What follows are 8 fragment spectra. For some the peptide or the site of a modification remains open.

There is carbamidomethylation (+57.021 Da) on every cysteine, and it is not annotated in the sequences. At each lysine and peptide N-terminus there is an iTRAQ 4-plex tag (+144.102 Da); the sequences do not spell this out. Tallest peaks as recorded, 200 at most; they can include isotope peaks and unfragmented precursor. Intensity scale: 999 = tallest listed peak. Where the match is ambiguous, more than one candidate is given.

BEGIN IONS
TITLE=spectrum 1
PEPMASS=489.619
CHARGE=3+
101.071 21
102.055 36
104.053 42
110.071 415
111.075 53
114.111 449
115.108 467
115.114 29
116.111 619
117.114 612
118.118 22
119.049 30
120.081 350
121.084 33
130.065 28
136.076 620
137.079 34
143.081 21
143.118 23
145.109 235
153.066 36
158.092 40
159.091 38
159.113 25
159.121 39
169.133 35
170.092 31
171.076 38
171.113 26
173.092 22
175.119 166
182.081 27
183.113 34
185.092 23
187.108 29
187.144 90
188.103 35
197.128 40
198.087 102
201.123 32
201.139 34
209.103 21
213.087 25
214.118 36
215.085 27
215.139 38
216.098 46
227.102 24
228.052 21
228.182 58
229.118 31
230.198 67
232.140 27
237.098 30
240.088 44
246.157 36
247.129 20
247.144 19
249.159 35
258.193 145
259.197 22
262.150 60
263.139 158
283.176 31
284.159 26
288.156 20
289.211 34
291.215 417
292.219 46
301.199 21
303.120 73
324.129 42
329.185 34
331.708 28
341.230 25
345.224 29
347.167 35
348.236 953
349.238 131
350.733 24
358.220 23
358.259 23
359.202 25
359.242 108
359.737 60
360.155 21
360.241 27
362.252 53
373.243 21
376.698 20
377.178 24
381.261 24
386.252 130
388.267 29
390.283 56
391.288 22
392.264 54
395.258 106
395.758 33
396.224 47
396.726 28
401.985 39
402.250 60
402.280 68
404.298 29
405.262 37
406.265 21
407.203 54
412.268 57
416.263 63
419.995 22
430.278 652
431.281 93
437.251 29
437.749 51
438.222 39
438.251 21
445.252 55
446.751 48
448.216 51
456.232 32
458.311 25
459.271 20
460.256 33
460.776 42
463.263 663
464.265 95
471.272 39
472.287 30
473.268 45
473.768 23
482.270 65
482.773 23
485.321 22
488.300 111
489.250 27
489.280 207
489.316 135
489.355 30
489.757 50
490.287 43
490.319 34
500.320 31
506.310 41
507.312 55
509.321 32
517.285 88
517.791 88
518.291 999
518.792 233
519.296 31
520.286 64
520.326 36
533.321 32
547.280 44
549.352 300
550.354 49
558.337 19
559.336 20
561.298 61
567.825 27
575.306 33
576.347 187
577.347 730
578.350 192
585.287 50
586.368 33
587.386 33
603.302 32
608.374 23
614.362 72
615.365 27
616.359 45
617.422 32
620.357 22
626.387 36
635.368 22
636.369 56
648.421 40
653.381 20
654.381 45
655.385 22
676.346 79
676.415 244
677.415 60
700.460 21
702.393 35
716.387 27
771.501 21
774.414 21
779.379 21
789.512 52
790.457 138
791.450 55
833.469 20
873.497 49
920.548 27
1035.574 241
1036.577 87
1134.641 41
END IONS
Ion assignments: -
Candidates: unassigned

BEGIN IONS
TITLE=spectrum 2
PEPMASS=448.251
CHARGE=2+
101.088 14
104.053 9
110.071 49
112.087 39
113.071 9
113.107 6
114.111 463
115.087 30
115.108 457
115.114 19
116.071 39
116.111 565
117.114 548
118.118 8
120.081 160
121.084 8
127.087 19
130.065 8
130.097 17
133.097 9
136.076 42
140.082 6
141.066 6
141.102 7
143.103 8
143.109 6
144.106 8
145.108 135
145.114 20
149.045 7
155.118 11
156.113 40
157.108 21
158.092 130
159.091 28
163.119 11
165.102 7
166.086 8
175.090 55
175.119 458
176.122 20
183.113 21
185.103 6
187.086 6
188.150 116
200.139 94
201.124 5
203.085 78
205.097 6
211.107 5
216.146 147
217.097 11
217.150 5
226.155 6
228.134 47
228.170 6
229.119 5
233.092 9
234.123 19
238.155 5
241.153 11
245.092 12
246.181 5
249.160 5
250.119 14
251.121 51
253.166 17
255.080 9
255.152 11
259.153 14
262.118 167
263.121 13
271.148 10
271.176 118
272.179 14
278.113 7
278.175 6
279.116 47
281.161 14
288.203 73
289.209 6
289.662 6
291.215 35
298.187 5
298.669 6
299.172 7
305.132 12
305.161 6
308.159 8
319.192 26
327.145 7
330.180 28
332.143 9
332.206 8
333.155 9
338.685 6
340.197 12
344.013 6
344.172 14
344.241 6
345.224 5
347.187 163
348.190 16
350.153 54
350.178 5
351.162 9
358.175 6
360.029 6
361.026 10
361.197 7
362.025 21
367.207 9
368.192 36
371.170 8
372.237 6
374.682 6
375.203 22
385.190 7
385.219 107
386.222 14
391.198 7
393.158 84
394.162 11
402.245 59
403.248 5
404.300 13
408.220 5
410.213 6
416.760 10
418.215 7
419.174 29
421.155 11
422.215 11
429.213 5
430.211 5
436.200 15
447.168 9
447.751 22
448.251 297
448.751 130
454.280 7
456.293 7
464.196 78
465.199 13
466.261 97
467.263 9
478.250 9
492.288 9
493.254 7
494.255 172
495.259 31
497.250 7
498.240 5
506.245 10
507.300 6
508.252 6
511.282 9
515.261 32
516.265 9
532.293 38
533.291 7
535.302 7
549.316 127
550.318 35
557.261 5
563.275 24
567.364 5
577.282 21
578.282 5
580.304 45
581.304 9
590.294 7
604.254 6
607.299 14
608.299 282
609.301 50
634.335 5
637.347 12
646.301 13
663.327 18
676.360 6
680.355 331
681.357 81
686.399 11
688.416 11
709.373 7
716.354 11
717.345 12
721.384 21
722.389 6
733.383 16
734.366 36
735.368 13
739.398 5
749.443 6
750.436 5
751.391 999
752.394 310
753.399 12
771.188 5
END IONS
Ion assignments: -
Candidates: no peptide assigned

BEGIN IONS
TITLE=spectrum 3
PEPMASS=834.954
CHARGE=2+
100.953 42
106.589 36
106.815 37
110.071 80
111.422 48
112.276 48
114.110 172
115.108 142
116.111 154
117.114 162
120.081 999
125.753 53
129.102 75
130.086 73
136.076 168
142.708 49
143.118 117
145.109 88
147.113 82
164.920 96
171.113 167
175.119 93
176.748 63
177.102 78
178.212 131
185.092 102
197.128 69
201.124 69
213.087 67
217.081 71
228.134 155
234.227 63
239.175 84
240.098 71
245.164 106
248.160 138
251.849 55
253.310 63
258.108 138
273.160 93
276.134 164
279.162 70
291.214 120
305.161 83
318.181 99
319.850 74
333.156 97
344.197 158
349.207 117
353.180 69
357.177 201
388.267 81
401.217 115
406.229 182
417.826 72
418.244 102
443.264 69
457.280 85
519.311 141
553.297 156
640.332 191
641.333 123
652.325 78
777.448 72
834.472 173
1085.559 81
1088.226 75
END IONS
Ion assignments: -
Candidates: none found

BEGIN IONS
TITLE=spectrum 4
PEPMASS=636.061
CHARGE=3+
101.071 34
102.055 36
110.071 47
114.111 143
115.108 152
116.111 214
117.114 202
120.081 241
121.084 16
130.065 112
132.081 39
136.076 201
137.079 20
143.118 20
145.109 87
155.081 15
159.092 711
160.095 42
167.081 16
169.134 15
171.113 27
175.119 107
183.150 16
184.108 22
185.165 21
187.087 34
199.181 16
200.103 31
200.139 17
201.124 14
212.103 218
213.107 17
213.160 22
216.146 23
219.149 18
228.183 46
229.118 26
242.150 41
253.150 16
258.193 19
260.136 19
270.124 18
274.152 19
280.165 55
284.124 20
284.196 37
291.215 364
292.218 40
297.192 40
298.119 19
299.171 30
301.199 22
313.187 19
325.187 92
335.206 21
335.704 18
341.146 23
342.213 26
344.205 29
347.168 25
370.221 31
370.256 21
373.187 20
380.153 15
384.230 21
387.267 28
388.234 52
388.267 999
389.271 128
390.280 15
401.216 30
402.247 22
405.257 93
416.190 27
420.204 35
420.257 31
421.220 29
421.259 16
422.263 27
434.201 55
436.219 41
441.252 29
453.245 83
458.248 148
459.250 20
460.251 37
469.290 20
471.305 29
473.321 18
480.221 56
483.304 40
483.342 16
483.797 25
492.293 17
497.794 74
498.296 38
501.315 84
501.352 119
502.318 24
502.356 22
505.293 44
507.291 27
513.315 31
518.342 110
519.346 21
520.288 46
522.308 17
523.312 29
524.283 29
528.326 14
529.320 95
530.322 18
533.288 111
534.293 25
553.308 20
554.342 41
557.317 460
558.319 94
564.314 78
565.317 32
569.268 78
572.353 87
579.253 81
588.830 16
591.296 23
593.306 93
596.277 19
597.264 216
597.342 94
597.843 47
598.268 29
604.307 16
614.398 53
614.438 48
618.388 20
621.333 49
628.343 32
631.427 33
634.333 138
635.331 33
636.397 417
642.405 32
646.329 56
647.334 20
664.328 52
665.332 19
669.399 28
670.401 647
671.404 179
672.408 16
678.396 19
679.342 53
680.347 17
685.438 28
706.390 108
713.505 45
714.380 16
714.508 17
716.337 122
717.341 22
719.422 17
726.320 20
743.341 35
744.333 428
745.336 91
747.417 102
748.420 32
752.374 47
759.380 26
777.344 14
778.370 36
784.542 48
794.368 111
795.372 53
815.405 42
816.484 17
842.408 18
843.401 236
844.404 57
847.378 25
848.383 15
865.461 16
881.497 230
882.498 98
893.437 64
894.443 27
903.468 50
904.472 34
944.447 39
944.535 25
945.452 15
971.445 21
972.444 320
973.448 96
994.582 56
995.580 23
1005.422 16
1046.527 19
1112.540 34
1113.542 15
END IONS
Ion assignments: 291.215 (y1 +K), 388.267 (y2 +P), 501.352 (y3 +L), 614.438 (y4 +I), 523.312 (y9++), 258.193 (b1 +L), 518.342 (b3 +LF), 370.256 (y2-H2O), 483.342 (y3-H2O), 816.484 (y13-NH3++), 102.055 (imm. E), 120.081 (imm. F), 145.109 (whole tag), 114.111 (reporter ion), 115.108 (reporter ion), 116.111 (reporter ion), 117.114 (reporter ion), 121.084 (imm. F iso1), 292.218 (y1 iso1), 389.271 (y2 iso1), 502.356 (y3 iso1), 519.346 (b3 iso1)
Candidates:
- LLFAKGAESSILPK | 0.30

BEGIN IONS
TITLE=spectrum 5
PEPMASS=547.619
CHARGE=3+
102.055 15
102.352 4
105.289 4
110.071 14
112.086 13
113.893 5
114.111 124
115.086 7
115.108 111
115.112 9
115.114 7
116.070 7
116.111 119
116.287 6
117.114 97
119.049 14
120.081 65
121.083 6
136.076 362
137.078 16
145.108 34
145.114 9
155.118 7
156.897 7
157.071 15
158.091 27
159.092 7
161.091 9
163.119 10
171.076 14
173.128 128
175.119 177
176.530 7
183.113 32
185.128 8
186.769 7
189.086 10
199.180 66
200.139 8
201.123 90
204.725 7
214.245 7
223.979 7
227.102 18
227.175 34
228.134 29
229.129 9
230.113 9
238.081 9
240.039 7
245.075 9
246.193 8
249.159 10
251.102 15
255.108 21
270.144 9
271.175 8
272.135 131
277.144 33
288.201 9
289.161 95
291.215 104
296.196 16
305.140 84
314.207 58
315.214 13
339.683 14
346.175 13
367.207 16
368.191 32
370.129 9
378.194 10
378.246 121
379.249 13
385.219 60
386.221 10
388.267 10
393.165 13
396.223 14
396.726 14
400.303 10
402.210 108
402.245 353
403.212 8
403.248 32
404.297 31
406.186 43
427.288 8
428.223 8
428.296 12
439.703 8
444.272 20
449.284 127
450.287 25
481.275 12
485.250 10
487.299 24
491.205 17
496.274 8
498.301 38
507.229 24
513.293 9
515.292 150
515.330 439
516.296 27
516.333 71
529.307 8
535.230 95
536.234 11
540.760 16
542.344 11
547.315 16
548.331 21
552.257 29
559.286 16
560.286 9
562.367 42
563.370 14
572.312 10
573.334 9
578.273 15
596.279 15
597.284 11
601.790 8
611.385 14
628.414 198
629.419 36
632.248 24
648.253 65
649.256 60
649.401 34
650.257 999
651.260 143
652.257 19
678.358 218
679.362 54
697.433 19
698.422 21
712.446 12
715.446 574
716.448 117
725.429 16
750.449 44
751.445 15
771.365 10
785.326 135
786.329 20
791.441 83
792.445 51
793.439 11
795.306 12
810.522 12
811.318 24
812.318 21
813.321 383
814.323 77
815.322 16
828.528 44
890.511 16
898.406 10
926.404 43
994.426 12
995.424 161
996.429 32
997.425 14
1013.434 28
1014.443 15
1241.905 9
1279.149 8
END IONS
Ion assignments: -
Candidates: no reliable match

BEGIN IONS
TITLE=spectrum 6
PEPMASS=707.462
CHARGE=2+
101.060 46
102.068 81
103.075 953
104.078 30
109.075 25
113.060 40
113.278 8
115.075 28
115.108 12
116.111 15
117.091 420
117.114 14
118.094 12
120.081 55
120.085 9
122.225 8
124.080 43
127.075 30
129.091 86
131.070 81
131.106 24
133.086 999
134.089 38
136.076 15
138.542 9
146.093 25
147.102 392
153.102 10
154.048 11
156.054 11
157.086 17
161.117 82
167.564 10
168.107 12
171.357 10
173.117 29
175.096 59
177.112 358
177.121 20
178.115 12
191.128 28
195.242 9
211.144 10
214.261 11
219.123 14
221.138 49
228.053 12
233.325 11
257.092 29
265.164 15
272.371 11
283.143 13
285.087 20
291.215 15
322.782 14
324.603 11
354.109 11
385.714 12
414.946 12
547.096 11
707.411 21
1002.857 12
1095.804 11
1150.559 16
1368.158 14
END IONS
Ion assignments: -
Candidates: no confident match

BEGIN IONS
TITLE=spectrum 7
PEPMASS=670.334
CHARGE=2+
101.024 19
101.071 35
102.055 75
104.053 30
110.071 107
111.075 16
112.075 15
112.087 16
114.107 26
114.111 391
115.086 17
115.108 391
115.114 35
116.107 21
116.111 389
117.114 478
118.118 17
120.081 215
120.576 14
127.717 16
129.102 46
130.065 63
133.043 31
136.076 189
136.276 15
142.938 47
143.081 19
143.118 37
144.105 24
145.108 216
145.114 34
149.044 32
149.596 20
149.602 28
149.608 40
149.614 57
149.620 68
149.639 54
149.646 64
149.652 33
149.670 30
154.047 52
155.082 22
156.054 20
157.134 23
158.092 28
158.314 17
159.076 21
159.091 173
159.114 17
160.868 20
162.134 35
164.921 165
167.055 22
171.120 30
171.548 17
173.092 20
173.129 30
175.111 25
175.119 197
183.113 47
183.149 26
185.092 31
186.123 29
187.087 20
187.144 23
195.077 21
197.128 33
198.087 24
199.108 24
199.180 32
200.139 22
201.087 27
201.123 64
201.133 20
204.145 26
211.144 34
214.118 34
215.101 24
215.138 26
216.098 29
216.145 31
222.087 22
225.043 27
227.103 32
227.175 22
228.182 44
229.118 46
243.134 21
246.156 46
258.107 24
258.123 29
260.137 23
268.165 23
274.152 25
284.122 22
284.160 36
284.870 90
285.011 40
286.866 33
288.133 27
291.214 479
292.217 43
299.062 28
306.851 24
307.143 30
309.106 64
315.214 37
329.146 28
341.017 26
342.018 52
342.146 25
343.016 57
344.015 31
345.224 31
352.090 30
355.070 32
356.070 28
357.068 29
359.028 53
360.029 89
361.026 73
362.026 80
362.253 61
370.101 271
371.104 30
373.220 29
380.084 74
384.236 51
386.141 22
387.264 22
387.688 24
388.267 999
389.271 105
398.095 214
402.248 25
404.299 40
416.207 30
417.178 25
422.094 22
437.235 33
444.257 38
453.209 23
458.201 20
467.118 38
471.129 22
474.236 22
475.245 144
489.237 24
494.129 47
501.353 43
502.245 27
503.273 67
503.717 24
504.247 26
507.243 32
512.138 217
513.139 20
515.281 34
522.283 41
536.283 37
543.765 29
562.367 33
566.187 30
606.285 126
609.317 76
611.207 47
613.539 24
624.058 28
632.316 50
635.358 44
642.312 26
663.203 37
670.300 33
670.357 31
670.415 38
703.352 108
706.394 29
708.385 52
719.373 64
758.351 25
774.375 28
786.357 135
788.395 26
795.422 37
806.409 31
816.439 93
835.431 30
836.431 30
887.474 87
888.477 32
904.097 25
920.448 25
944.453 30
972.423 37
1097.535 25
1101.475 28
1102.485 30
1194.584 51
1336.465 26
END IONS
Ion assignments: -
Candidates: not identified

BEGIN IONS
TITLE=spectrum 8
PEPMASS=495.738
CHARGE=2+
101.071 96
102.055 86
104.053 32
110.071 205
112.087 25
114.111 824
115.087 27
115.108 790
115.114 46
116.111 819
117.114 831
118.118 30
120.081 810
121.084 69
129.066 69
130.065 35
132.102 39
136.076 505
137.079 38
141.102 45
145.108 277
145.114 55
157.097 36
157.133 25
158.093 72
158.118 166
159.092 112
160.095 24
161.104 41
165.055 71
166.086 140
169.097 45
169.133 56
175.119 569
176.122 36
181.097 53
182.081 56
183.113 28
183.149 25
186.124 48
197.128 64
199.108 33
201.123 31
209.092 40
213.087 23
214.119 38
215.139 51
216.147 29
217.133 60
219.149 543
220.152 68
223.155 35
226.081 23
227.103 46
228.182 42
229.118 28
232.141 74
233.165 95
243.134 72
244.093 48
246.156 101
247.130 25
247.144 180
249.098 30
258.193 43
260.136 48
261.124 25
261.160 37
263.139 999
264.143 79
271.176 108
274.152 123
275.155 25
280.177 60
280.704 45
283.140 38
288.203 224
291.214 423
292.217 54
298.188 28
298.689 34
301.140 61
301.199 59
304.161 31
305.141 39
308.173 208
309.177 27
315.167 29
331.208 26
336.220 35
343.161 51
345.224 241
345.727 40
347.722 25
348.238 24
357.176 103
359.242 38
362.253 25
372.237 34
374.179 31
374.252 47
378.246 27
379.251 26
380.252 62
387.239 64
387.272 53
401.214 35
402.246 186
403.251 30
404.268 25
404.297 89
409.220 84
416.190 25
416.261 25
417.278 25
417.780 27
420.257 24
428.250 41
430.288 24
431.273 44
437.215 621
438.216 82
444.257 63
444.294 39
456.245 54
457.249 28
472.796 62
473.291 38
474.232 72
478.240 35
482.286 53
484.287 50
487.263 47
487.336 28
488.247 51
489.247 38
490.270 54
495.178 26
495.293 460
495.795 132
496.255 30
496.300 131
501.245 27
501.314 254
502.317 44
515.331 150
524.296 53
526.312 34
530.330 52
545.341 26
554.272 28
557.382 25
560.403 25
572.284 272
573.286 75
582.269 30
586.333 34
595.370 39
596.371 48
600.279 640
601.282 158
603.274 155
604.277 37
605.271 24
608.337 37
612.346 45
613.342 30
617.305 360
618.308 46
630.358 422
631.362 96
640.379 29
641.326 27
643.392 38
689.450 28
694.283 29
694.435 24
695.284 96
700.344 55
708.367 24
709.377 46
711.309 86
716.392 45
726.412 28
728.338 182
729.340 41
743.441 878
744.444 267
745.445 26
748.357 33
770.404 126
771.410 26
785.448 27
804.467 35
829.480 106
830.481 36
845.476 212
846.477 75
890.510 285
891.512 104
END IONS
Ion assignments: -
Candidates: unassigned

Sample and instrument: The specimen is from Mus musculus. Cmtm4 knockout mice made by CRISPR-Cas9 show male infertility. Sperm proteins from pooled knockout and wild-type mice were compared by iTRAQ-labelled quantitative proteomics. Recorded for this sample: material: sperm; itraq mix: Cmtm4 knockout and wild type. enzyme=trypsin. Acquired on Q Exactive.